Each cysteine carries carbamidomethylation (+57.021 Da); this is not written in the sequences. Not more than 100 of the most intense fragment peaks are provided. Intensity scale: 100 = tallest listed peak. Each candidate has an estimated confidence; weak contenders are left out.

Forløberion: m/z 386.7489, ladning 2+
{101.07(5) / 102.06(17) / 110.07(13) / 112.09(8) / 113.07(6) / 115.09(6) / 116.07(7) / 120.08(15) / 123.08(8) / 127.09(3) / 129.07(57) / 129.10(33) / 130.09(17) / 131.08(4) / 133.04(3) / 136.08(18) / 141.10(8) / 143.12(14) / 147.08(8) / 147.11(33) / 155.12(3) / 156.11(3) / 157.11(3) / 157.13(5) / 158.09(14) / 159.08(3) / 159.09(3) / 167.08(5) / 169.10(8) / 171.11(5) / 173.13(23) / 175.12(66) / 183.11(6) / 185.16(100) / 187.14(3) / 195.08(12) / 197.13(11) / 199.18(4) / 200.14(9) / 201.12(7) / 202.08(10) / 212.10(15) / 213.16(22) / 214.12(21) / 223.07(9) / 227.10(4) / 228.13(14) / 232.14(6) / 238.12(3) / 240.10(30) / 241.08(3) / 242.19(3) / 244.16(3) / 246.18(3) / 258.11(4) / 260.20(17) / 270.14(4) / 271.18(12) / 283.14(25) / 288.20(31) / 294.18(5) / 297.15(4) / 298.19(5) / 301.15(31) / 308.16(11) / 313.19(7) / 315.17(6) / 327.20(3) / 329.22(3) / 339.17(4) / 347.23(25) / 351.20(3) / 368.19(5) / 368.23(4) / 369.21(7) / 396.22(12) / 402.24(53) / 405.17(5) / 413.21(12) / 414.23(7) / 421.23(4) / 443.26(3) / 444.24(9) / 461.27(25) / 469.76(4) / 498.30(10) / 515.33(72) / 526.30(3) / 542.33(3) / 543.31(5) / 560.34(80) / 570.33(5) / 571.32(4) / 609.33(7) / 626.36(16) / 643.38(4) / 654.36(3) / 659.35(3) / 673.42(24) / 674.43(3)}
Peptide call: VIVNSLK, probability 0.80; or VLNVSIK, probability 0.15
The fragments do not clearly separate these candidates.
Neutral mass: 771.483 Da
Explained peaks (first sequence): 147.11 = y1, 260.20 = y2, 347.23 = y3, 461.27 = y4, 560.34 = y5, 673.42 = y6, 213.16 = b2, 129.10 = y1-H2O, 130.09 = y1-NH3, 242.19 = y2-H2O, 329.22 = y3-H2O, 443.26 = y4-H2O, 444.24 = y4-NH3, 542.33 = y5-H2O, 543.31 = y5-NH3, 185.16 = a2, 283.14 = int(VNS-H2O), 297.15 = int(NSL-H2O), 301.15 = int(VNS), 315.17 = int(NSL), 327.20 = int(IVN), 414.23 = int(IVNS)

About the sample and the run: Organisms in this study: Mycobacterium tuberculosis and Homo sapiens. The sample: extract: FASP tryptic digest. The protein sample was treated with trypsin for digestion. Fragmentation was carried out by HCD, with Q Exactive as the instrument.